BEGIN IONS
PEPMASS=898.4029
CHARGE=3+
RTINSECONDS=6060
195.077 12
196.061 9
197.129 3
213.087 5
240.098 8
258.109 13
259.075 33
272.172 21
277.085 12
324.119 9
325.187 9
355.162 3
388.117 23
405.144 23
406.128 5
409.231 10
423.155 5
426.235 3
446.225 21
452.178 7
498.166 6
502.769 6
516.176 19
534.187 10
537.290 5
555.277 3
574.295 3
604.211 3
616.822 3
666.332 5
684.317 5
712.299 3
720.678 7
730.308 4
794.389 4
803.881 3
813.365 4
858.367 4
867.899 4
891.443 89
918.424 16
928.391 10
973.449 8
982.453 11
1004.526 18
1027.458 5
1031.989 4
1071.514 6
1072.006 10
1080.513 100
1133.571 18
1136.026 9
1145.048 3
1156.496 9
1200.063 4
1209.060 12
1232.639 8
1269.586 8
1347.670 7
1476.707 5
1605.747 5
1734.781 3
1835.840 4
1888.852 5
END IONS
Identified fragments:
ion	m/z
y2 +PR	272.172
y3 +H	409.231
y4 +Q	537.290
y5 +E	666.332
y6 +Q	794.389
y7 +P	891.443
y7^2	446.225
y8 +L	1004.526
y8^2	502.769
y9 +E	1133.571
y10 +V	1232.639
y10^2	616.822
y11 +D	1347.670
y12 +E	1476.707
y13 +E	1605.747
y14 +E	1734.781
y14^2	867.899
y15 +T	1835.840
y15^2	918.424
y16^2 +Q	982.453
y17^2 +V	1031.989
y18^2 +P	1080.513
y20^2 +EQ	1209.060
b2 +EM[Oxidation]	277.085
b3 +E	406.128
b4 +Q	534.187
b6 +PV	730.308
b7 +Q	858.367
y16-H2O^2	973.449
y18-H2O^2	1071.514
y18-NH3^2	1072.006
y19-NH3^2	1136.026
y20-H2O^2	1200.063
b2-CH4SO	213.087
b2-H2O	259.075
b3-H2O	388.117
b4-H2O	516.176
b6-H2O	712.299
internal PV	197.129
internal EQ-H2O	240.098
internal EQ	258.109
internal QPV	325.187
internal EQP	355.162
internal M[Oxidation]EQ	405.144
internal PVQT	426.235
internal PVQTE	555.277
internal PVQTEE	684.317
Assignment: EM[Oxidation]EQPVQTEEEDVELPQEQHPR (99%)
Mods: oxidation on M2 | Calculated mass: 2692.1923 Da | Mass error: -2.0 ppm | Matched intensity: 85% | Bond coverage: 19 of 21 | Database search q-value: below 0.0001 | From protein: Zinc finger FYVE domain-containing protein (Sara, Q960V6) | Species: Drosophila melanogaster | Precursor neutral mass: 2692.187 Da

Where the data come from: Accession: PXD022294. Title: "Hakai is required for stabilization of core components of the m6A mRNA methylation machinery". Species: Drosophila melanogaster. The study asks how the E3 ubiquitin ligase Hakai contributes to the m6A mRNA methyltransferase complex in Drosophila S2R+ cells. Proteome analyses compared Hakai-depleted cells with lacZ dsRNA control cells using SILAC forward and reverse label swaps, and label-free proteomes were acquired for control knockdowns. Experimental condition: strain: S2R+; material: cells; genotype: control knockdown (lacZ dsRNA). Proteins were proteolysed with trypsin. Fragmentation by HCD; spectra measured on Q Exactive Plus.